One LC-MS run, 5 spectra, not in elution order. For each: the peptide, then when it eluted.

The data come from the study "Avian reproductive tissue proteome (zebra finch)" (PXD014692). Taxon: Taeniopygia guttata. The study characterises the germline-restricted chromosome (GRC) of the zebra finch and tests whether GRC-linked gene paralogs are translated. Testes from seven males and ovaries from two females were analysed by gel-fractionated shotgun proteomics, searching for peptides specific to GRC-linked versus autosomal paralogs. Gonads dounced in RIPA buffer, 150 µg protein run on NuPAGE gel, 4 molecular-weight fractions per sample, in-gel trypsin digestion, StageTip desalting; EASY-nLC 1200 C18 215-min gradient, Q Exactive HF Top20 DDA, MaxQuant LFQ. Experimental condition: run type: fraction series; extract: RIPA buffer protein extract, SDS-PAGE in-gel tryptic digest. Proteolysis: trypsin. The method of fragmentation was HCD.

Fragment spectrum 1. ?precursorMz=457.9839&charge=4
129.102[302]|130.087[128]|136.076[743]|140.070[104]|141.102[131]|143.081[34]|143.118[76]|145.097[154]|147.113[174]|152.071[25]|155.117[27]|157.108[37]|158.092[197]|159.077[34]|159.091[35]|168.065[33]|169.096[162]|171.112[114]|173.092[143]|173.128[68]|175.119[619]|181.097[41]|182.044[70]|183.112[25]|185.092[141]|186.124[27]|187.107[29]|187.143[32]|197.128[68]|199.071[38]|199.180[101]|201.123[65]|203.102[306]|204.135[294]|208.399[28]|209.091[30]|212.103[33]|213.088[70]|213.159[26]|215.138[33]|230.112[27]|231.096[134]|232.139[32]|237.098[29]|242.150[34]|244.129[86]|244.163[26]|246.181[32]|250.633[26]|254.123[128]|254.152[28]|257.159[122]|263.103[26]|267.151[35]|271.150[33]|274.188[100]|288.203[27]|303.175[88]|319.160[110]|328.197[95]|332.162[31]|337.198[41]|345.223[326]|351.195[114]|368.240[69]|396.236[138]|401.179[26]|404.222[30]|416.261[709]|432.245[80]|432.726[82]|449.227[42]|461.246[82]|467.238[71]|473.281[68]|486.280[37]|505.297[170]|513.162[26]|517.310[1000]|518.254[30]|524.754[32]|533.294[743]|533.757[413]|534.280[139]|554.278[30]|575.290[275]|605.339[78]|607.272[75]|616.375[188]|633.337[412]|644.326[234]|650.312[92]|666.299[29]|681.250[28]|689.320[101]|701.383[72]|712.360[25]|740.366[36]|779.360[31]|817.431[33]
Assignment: RPAAHPAYSDM[Oxidation]VTAAVR (0.99)
Annotated peaks: 136.076 Imm-Y | 141.102 internal-PA-28 | 143.081 internal-AA | 143.118 internal-AV-28 | 145.097 internal-TA-28 | 157.108 y1-18 | 158.092 y1-17 | 169.096 internal-PA | 171.112 internal-AV | 173.092 internal-TA | 173.128 internal-VT-28 | 175.119 y1 | 183.112 internal-VT-18 | 201.123 internal-VT | 242.150 internal-AAV | 244.129 internal-TAA | 257.159 y2-17 | 267.151 b5^2 | 274.188 y2 | 328.197 y3-17 | 332.162 internal-PAY | 345.223 y3 | 351.195 b7^2 | 368.240 a4 | 396.236 b4 | 416.261 y4 | 432.726 b8^2 | 467.238 b9-18^2 | 505.297 a5 | 513.162 internal-YSDM[Oxidation] | 517.310 y5 | 524.754 b10-18^2 | 533.294 b5 | 533.757 b10^2 | 607.272 b11^2 | 616.375 y6 | 681.250 internal-PAYSDM[Oxidation] | 701.383 b7
Recorded at 44.6 min

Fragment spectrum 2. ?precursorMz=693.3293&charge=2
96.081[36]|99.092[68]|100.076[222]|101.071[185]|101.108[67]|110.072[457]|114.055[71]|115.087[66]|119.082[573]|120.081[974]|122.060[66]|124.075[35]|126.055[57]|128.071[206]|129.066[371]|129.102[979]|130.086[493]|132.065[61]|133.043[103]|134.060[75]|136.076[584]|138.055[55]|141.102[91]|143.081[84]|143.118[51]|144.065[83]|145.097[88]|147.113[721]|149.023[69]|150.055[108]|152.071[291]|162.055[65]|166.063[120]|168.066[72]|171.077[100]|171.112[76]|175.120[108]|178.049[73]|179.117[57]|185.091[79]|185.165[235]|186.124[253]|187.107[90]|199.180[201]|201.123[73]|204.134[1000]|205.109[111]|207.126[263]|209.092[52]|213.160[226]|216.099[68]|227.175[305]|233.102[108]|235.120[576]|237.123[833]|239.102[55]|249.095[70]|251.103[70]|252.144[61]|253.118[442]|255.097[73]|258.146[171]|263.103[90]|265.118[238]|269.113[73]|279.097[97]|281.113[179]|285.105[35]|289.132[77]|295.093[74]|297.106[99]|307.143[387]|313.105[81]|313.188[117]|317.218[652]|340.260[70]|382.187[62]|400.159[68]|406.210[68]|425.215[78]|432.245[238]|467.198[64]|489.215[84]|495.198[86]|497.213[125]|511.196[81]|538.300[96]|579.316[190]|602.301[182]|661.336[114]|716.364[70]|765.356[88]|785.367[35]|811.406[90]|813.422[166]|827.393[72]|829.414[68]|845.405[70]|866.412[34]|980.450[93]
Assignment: [Acetyl]-PMFAIYTNVC[Carbamidomethyl]K (0.90)
Annotated peaks: 101.108 Imm-K | 120.081 Imm-F | 129.102 y1-18 | 130.086 y1-17 | 133.043 Imm-C(cam) | 136.076 Imm-Y | 147.113 y1 | 289.132 y2-18 | 307.143 y2 | 406.210 y3 | 489.215 b4 | 602.301 b5 | 765.356 b6 | 866.412 b7 | 980.450 b8
Recorded at 99.0 min

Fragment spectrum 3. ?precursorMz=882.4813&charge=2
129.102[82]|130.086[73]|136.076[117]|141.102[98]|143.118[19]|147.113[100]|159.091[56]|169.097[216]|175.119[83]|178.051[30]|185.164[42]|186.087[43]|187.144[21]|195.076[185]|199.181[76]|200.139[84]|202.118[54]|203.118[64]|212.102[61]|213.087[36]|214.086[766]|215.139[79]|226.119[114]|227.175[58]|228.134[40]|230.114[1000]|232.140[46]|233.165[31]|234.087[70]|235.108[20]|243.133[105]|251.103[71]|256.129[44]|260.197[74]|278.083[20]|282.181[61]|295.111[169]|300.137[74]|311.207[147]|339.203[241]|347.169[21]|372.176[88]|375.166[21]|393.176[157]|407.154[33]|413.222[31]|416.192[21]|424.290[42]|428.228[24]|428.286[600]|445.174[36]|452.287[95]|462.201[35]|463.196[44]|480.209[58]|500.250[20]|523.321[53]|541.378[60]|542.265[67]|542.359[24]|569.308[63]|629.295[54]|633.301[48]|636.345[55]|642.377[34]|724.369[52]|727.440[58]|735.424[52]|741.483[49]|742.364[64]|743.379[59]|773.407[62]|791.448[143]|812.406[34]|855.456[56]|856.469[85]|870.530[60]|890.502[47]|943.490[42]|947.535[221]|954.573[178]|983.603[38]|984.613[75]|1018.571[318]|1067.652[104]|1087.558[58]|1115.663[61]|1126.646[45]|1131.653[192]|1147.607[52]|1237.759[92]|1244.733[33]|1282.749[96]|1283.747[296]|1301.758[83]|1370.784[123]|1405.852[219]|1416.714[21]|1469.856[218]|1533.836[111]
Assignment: FM[Oxidation]PAGLIAGVSLLM[Oxidation]VGR (0.99)
Annotated peaks: 175.119 y1 | 226.119 internal-PAG | 228.134 internal-AGV | 232.140 y2 | 295.111 b2 | 339.203 internal-PAGL | 452.287 internal-PAGLI | 463.196 b4 | 523.321 internal-PAGLIA | 569.308 b6-64 | 633.301 b6 | 642.377 y13-18^2 | 727.440 y7-64 | 735.424 y15^2 | 791.448 y7 | 890.502 y8 | 947.535 y9 | 954.573 y10-64 | 1018.571 y10 | 1067.652 y11-64 | 1131.653 y11 | 1237.759 y13-64 | 1244.733 y12 | 1283.747 y13-18 | 1301.758 y13 | 1405.852 y15-64 | 1469.856 y15
Recorded at 195.3 min

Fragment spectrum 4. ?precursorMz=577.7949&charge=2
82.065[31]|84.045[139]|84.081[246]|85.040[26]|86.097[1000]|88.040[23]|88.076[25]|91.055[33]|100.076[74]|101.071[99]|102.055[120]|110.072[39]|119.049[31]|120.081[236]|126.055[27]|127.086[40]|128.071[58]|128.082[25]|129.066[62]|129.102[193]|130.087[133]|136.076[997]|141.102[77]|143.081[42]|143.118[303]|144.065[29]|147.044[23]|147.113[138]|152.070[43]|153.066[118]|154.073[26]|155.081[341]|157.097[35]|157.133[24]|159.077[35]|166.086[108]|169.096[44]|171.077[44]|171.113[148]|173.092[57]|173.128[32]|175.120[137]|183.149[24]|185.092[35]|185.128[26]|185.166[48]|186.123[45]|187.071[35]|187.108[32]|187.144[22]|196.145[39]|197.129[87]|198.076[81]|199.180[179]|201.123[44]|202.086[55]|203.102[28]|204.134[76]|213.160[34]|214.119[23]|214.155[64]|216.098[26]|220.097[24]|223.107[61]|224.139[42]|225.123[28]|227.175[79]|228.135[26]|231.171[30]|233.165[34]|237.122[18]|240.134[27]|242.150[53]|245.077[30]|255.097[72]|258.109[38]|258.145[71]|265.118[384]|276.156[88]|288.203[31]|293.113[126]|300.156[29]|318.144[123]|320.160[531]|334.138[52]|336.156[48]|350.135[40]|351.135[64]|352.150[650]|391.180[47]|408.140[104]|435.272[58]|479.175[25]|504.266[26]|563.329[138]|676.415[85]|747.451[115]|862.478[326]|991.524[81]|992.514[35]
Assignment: YEDAIQFIR (0.99)
Annotated peaks: 84.045 Imm-E-18 | 86.097 Imm-L/I | 88.040 Imm-D | 101.071 Imm-Q | 102.055 Imm-E | 120.081 Imm-F | 136.076 Imm-Y | 175.120 y1 | 265.118 a2 | 288.203 y2 | 293.113 b2 | 300.156 internal-DAI | 408.140 b3 | 435.272 y3 | 479.175 b4 | 563.329 y4 | 676.415 y5 | 747.451 y6 | 862.478 y7 | 991.524 y8
Recorded at 97.8 min

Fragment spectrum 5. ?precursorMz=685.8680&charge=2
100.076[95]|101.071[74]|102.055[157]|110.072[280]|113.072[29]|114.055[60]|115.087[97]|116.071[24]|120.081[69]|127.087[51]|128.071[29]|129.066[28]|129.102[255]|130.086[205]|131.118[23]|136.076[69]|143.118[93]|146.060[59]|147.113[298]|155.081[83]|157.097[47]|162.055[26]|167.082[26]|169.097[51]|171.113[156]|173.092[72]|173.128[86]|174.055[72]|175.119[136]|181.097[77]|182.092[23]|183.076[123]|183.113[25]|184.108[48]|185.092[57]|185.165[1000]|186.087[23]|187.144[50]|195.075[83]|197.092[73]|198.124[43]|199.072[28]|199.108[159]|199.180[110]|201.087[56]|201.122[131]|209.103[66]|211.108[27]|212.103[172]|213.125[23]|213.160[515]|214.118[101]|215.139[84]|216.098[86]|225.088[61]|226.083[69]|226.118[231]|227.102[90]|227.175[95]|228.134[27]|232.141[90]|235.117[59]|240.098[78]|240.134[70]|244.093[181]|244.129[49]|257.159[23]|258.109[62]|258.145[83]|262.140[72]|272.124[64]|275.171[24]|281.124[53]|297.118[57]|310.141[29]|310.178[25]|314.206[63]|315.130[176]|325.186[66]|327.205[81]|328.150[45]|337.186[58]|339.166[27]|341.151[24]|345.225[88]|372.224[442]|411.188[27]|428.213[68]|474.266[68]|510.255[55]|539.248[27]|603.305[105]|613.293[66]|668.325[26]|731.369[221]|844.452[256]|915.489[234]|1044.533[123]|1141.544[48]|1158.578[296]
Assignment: LVNEALQEELGR (0.99)
Annotated peaks: 101.071 Imm-Q | 102.055 Imm-E | 175.119 y1 | 185.165 a2 | 213.160 b2 | 232.141 y2 | 297.118 internal-NEA-18 | 310.178 b3-17 | 315.130 internal-NEA | 327.205 b3 | 345.225 y3 | 428.213 internal-NEAL | 474.266 y4 | 510.255 b5-17 | 603.305 y5 | 731.369 y6 | 844.452 y7 | 915.489 y8 | 1044.533 y9 | 1141.544 y10-17 | 1158.578 y10
Recorded at 90.4 min